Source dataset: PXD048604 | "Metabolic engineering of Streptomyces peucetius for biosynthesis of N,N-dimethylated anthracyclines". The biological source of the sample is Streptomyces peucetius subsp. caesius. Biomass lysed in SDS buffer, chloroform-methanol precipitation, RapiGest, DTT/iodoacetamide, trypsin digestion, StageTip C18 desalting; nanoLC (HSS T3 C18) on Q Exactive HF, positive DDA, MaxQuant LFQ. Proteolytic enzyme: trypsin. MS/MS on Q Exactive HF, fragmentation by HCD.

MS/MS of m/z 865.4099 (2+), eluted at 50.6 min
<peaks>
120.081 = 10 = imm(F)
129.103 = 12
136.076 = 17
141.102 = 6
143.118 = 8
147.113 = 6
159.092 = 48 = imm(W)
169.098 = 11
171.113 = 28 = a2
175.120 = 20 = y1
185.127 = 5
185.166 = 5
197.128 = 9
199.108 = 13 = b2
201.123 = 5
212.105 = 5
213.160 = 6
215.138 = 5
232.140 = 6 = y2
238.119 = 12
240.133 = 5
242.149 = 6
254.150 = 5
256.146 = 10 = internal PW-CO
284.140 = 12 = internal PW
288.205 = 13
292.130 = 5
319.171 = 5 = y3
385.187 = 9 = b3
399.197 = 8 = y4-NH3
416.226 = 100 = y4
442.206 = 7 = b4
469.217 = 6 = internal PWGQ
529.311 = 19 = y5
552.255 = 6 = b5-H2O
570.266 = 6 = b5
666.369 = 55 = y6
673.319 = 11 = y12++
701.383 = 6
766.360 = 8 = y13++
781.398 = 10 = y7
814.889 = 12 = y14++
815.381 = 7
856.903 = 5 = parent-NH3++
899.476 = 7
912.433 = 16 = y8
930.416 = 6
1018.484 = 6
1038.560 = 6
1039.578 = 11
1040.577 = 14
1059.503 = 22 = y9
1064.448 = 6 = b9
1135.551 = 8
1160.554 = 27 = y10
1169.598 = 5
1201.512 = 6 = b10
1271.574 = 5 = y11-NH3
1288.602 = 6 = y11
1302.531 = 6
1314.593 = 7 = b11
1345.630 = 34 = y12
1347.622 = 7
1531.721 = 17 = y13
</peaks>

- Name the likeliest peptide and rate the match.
  TPWGQTFMDHLPSGR
Posterior probability: 99%

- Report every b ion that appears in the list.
  b2, b3, b4, b5, b9, b10 and b11.

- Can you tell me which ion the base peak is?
  m/z 416.226 is y4: the last 4 residues (PSGR), charge 1+.

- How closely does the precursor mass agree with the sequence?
  The expected m/z is 865.4094, making the error +0.6 ppm.